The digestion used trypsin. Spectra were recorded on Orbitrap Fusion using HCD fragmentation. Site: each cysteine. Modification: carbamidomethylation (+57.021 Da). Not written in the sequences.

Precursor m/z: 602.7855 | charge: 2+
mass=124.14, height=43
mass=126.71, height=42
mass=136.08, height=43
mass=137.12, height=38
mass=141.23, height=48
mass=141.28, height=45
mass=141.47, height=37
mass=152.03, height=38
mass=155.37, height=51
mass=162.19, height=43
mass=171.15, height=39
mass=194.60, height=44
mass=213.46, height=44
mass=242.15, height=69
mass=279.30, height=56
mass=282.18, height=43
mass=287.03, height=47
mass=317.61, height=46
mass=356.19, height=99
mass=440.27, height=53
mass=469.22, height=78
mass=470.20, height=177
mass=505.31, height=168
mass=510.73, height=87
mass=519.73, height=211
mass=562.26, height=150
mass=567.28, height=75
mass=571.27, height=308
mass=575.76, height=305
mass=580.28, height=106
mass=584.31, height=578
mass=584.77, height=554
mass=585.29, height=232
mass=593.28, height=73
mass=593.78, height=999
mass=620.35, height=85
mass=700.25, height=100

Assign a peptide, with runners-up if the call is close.
1. R(+10)GMDDDR(+10)GPR(+10): confident

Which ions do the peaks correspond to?
y2 = 282.18, y4 = 505.31, y5 = 620.35, y9++ = 519.73, b4 = 470.20, b6 = 700.25, b9++ = 510.73, precursor-H2O++ = 593.78

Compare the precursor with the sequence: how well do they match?
The theoretical m/z is 602.7851, which gives an error of +0.6 ppm.

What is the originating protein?
Eukaryotic translation initiation factor 3 subunit A (EIF3A, Q14152), residues 960 to 969.